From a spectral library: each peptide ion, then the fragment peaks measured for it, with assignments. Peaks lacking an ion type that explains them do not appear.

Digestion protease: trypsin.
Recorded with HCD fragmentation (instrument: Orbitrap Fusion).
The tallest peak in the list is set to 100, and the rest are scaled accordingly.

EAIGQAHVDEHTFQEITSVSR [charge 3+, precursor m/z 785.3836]
173.093/42.6 (a_2)
175.120/33.3 (y_1)
183.077/24.0 (b_2-H2O)
201.088/78.2 (b_2)
448.255/19.1 (y_4)
549.302/57.4 (y_5)
635.798/28.1 (b_12-H2O++)
644.802/20.2 (b_12++)
662.388/56.4 (y_6)
681.000/19.6 (y_18+++)
718.695/18.6 (y_19+++)
779.384/29.8 (parent-H2O+++)
779.719/47.5 (parent-NH3+++)
791.430/79.4 (y_7)
824.406/19.2 (y_14++)
892.937/44.2 (y_15++)
902.467/18.0 (y_8-NH3)
903.438/20.7 (b_16++)
919.490/91.7 (y_8)
921.441/19.4 (b_9)
928.455/42.0 (y_16++)
1012.490/24.9 (y_18-NH3++)
1020.995/76.8 (y_18++)
1050.489/19.1 (b_10)
1066.559/100.0 (y_9)
1077.540/19.7 (y_19++)
1167.607/69.2 (y_10)
1548.737/33.2 (y_13)
Estimated probability: 99%